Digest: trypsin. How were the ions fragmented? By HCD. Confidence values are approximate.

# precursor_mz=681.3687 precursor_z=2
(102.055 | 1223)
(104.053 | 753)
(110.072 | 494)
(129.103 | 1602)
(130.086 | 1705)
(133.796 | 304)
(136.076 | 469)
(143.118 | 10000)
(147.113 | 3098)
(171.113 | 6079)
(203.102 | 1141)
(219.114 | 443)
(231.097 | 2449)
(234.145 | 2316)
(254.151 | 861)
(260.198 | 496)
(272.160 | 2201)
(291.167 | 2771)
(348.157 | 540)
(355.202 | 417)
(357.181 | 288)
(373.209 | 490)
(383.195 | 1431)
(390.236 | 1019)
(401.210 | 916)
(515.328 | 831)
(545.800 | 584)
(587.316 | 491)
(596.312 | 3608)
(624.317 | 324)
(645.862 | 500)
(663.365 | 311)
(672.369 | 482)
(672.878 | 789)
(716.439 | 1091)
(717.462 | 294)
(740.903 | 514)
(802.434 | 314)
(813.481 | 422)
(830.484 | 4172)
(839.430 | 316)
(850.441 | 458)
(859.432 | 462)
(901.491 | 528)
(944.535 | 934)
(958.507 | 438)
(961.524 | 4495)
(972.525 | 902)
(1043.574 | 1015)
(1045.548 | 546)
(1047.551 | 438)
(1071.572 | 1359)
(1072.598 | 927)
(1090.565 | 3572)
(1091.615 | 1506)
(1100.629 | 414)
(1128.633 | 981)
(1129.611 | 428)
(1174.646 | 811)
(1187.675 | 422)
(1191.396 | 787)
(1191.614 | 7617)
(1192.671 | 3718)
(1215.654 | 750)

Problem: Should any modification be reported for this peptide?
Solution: No, none to report.

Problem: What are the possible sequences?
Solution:
1. AVTEMNGRIVGSK	fairly high

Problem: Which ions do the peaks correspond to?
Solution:
mz,ion
147.113,y1
234.145,y2
291.167,y3
390.236,y4
716.439,y7
830.484,y8
961.524,y9
1090.565,y10
1191.614,y11
596.312,y11 2+
171.113,b2
272.160,b3
129.103,y1-H2O
130.086,y1-NH3
373.209,y4-NH3
254.151,b3-H2O
383.195,b4-H2O
143.118,a2
203.102,int. TE-CO
231.097,int. TE
102.055,imm E
104.053,imm M

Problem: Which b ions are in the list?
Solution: b2 and b3.

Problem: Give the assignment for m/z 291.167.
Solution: Ion: y3. m/z: 291.167. Corresponds to the last 3 residues (GSK), charge 1+.

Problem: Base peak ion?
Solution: m/z 143.118 is due to a2, that is, the first 2 residues (AV), charge 1+, minus CO.